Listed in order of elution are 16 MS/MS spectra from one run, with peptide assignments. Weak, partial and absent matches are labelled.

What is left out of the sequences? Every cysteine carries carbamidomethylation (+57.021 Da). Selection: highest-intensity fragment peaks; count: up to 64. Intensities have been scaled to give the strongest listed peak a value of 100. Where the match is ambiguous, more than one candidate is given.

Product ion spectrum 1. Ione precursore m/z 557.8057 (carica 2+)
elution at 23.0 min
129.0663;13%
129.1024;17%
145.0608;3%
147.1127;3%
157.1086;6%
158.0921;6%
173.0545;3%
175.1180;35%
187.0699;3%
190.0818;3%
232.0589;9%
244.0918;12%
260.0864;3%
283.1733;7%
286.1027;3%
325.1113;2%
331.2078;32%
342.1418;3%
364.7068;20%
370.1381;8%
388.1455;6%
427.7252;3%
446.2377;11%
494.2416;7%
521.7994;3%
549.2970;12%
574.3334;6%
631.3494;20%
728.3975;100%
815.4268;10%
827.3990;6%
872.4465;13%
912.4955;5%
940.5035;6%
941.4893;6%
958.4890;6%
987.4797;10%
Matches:
* RQQQQSALR - 70%
Peak assignments:
129.0663;13% unassigned
129.1024;17% unassigned
145.0608;3% unassigned
147.1127;3% unassigned
157.1086;6% y1-H2O
158.0921;6% y1-NH3
173.0545;3% unassigned
175.1180;35% y1
187.0699;3% unassigned
190.0818;3% unassigned
232.0589;9% unassigned
244.0918;12% unassigned
260.0864;3% unassigned
283.1733;7% unassigned
286.1027;3% unassigned
325.1113;2% unassigned
331.2078;32% unassigned
342.1418;3% unassigned
364.7068;20% unassigned
370.1381;8% unassigned
388.1455;6% unassigned
427.7252;3% unassigned
446.2377;11% unassigned
494.2416;7% unassigned
521.7994;3% unassigned
549.2970;12% precursor-NH3(2+)
574.3334;6% y5
631.3494;20% unassigned
728.3975;100% unassigned
815.4268;10% unassigned
827.3990;6% b7
872.4465;13% unassigned
912.4955;5% a8
940.5035;6% b8
941.4893;6% y8-NH3
958.4890;6% y8
987.4797;10% unassigned
Looks chimeric with: GADGSPGKDGVR (2+, m/z 558.27): b2 129.0663, b3 244.0918, y3 331.2078, b5 388.1455, y6 631.3494, y7 728.3975, y8 815.4268, y10 987.4797

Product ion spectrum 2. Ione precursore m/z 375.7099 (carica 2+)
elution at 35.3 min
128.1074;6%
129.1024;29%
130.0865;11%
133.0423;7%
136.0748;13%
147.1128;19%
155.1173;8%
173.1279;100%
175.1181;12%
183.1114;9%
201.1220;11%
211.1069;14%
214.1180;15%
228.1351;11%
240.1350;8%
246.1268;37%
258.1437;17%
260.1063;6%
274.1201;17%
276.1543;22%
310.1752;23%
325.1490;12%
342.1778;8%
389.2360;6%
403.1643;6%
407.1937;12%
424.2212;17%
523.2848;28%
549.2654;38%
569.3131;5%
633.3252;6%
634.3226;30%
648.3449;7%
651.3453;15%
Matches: none found

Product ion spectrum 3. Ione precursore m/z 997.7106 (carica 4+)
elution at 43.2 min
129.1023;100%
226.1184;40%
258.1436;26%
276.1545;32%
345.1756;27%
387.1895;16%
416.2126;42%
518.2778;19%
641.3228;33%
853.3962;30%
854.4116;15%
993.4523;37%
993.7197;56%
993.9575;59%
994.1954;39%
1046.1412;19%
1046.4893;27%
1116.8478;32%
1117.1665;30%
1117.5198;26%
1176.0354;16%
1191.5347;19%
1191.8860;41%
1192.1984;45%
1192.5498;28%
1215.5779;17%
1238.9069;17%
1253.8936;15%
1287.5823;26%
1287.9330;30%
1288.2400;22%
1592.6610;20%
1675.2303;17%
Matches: not identified

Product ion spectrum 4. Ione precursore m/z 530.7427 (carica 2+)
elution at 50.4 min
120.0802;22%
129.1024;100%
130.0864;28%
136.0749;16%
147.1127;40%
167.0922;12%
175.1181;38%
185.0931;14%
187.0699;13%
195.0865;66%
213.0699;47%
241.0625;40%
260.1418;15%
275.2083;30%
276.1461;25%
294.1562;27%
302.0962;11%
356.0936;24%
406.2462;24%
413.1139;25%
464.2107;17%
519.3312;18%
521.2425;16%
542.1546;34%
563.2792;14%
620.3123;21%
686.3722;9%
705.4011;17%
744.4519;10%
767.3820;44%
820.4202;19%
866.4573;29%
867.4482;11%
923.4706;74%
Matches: no confident match

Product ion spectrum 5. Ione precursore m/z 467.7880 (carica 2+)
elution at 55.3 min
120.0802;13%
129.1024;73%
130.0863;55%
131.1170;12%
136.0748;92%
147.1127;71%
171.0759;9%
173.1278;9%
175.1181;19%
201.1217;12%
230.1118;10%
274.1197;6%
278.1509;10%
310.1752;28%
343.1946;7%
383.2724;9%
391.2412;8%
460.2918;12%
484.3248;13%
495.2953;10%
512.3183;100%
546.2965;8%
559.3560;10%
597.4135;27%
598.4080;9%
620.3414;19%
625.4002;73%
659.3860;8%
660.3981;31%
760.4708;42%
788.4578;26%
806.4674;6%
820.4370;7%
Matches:
* RIIELYK - 65%
Peak assignments:
120.0802;13% unassigned
129.1024;73% y1-H2O
130.0863;55% y1-NH3
131.1170;12% unassigned
136.0748;92% imm(Y)
147.1127;71% y1
171.0759;9% unassigned
173.1278;9% unassigned
175.1181;19% unassigned
201.1217;12% unassigned
230.1118;10% unassigned
274.1197;6% unassigned
278.1509;10% unassigned
310.1752;28% y2
343.1946;7% unassigned
383.2724;9% b3
391.2412;8% unassigned
460.2918;12% unassigned
484.3248;13% a4
495.2953;10% b4-NH3
512.3183;100% b4
546.2965;8% unassigned
559.3560;10% unassigned
597.4135;27% unassigned
598.4080;9% unassigned
620.3414;19% unassigned
625.4002;73% b5
659.3860;8% unassigned
660.3981;31% unassigned
760.4708;42% y6-H2O
788.4578;26% b6
806.4674;6% unassigned
820.4370;7% unassigned

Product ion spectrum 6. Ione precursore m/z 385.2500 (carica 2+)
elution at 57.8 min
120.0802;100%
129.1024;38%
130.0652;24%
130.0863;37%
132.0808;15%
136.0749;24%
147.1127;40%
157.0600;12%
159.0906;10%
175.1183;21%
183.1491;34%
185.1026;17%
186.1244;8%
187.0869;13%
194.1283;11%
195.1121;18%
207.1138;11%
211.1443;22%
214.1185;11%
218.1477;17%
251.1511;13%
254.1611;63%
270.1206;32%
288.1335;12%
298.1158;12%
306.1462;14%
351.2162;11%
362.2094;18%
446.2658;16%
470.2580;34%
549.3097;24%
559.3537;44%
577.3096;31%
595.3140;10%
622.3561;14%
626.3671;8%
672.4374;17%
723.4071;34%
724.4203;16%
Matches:
* PLISALR - 75%
Peak assignments:
120.0802;100% unassigned
129.1024;38% unassigned
130.0652;24% unassigned
130.0863;37% unassigned
132.0808;15% unassigned
136.0749;24% unassigned
147.1127;40% unassigned
157.0600;12% unassigned
159.0906;10% unassigned
175.1183;21% y1
183.1491;34% a2
185.1026;17% unassigned
186.1244;8% unassigned
187.0869;13% unassigned
194.1283;11% unassigned
195.1121;18% unassigned
207.1138;11% unassigned
211.1443;22% b2
214.1185;11% unassigned
218.1477;17% unassigned
251.1511;13% unassigned
254.1611;63% unassigned
270.1206;32% unassigned
288.1335;12% unassigned
298.1158;12% unassigned
306.1462;14% unassigned
351.2162;11% unassigned
362.2094;18% unassigned
446.2658;16% y4
470.2580;34% unassigned
549.3097;24% unassigned
559.3537;44% y5
577.3096;31% unassigned
595.3140;10% unassigned
622.3561;14% unassigned
626.3671;8% unassigned
672.4374;17% y6
723.4071;34% unassigned
724.4203;16% unassigned

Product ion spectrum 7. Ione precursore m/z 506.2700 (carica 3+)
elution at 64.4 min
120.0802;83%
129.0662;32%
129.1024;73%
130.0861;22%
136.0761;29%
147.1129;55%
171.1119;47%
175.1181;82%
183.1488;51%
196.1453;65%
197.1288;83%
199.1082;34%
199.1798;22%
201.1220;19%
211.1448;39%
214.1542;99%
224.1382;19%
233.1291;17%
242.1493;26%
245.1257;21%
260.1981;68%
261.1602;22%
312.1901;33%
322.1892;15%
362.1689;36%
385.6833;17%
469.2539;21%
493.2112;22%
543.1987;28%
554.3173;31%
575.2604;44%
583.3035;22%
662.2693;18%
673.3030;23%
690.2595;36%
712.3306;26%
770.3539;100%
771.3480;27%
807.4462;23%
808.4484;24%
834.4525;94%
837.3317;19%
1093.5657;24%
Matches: no peptide assigned

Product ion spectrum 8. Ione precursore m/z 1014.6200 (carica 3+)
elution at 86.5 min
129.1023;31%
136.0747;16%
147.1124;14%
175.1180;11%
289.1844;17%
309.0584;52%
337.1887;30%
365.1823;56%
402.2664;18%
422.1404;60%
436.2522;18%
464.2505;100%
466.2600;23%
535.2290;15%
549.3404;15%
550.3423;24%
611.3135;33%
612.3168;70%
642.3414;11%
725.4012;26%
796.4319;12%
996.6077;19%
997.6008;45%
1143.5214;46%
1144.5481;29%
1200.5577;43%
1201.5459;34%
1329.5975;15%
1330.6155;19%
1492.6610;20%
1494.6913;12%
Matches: no confident match

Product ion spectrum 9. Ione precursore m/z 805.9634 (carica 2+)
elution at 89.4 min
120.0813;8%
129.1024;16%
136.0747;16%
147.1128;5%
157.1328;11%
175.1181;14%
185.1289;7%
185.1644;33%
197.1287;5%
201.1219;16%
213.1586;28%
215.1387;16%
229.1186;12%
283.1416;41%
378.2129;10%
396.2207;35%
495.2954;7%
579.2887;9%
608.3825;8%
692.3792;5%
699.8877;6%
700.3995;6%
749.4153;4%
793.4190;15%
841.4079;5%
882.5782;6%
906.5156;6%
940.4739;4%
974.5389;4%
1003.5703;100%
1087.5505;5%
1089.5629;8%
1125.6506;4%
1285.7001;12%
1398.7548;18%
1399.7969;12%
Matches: none found

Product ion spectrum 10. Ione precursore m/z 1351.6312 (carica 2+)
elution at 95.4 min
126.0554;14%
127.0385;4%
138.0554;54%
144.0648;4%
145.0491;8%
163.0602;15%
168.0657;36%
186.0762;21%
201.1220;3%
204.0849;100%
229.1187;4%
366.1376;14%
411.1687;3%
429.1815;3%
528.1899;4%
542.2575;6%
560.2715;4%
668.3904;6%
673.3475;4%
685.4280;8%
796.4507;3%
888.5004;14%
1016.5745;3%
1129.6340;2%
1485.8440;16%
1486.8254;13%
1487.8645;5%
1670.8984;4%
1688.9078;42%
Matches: not identified

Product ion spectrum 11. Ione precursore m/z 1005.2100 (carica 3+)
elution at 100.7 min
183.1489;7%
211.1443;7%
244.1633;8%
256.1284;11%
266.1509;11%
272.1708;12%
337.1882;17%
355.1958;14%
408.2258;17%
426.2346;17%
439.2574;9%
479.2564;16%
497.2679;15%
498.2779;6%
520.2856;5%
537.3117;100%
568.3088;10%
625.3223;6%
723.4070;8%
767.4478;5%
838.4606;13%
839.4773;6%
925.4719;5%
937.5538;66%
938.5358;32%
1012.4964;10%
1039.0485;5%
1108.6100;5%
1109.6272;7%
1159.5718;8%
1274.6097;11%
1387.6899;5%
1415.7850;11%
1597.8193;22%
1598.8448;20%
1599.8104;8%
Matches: unassigned
Part of the spectrum fits: KPAAGLSAAAVPPAAAAPLLDFSSDSVPPAPR (3+, m/z 1004.87): y2 272.1708, y5 537.3117, y9 925.4719, y11 1159.5718, y12 1274.6097, y13 1387.6899, y15 1597.8193

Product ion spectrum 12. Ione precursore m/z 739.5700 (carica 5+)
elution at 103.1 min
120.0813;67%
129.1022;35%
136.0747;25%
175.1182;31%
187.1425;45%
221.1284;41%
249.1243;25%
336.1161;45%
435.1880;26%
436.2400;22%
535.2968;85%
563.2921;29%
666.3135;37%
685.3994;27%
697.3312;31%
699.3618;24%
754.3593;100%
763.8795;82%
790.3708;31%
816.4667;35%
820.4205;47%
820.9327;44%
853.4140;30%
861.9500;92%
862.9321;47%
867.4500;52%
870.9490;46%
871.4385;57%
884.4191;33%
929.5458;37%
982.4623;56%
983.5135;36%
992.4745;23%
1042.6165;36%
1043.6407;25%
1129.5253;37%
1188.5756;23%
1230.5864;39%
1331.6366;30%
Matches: no confident match

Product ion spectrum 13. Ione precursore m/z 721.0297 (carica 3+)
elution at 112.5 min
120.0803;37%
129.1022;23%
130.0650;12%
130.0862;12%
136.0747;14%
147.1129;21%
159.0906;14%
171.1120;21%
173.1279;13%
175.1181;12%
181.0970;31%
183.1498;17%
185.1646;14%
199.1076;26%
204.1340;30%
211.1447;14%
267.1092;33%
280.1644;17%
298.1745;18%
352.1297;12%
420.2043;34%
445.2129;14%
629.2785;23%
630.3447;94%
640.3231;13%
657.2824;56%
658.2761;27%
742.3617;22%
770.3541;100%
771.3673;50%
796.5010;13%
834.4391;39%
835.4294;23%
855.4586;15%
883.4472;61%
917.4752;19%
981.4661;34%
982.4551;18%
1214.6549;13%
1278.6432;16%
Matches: not identified

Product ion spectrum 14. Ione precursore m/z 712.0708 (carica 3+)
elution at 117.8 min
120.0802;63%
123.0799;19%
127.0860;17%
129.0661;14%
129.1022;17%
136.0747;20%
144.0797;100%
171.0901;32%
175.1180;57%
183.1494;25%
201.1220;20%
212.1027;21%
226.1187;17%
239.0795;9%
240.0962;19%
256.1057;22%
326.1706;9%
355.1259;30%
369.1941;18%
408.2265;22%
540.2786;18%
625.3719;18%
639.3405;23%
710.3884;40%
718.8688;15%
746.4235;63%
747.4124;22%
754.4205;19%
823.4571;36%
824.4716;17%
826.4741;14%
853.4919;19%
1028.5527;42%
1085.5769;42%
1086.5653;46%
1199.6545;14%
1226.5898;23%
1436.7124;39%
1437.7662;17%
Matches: not identified

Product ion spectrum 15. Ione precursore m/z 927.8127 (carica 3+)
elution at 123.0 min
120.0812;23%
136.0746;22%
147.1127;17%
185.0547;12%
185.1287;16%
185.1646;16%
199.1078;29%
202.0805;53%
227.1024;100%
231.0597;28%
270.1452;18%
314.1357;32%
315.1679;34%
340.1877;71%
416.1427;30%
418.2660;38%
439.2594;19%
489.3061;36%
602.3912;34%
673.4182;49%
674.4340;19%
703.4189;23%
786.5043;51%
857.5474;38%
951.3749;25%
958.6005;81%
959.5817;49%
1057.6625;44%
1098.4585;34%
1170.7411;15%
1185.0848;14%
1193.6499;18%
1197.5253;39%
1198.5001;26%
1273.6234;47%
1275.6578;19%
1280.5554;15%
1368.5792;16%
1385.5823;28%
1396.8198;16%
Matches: unidentified

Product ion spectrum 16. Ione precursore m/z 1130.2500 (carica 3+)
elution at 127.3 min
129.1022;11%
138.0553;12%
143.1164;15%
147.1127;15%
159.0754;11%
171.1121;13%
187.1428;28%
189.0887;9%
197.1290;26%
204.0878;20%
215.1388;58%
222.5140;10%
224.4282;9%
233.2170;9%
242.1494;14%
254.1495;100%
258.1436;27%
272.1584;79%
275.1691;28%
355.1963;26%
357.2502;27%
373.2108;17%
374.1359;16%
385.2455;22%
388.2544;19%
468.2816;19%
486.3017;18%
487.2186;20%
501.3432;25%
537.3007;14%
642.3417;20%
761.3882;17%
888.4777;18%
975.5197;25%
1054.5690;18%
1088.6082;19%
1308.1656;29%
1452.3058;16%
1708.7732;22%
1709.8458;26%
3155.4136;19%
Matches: no reliable match

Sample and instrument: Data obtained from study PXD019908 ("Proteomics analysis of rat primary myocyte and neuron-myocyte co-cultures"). The sample was prepared from Rattus norvegicus. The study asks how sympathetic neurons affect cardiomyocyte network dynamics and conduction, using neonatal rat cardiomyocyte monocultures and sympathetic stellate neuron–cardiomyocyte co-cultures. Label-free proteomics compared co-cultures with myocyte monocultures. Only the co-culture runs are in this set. Enzymatic digestion was performed using trypsin. Measurements were performed with Q Exactive as the instrument.